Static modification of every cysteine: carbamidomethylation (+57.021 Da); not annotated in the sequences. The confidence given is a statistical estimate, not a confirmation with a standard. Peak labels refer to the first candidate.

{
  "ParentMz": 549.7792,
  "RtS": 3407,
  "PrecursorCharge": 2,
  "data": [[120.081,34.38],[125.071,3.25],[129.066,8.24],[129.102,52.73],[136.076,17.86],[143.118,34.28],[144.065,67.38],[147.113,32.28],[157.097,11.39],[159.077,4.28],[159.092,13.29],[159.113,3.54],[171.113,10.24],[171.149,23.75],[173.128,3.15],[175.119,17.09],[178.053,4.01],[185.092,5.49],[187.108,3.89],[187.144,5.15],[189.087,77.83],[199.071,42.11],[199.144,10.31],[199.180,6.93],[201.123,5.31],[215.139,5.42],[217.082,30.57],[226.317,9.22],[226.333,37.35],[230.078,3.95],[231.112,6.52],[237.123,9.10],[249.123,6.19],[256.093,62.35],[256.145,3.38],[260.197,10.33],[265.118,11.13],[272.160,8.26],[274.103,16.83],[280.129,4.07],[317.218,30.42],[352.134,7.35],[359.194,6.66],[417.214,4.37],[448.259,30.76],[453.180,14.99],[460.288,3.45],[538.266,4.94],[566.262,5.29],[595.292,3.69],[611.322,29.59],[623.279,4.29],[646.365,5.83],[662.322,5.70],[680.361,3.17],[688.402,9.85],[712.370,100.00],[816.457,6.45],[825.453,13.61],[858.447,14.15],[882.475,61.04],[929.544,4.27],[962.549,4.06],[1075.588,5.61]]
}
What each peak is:
- 147.11: y1
- 260.20: y2
- 317.22: y3
- 448.26: y4
- 611.32: y5
- 712.37: y6
- 825.45: y7
- 882.48: y8
- 217.08: b2
- 274.10: b3
- 129.10: y1-H2O
- 199.07: b2-H2O
- 256.09: b3-H2O
- 189.09: a2
- 143.12: int. GI-CO
- 159.08: int. TG
- 171.11: int. GI
- 187.14: int. IT-CO
- 215.14: int. IT
- 237.12: int. TY-CO
- 265.12: int. TY
- 272.16: int. TGI
- 352.13: int. YMG
- 453.18: int. TYMG
- 136.08: imm. Y
Sequence: DTGITYMGIK 99%
Molecular formula: C48H79N11O16S
Precursor error: +1.0 ppm
Bonds covered: 8 of 9
Source protein: Dual specificity protein phosphatase (Dusp3, A0ABK0LDS2)
Taxon: Rattus norvegicus
Stretches of unproven order: D1-T2

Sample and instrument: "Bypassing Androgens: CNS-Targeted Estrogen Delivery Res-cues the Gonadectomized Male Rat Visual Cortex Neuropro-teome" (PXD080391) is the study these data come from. Organism of origin: Rattus norvegicus. Conditions of this sample: strain: Brown Norway; material: visual cortex. The peptides come from proteins digested with trypsin. Mass spectrometer: Orbitrap Exploris 480.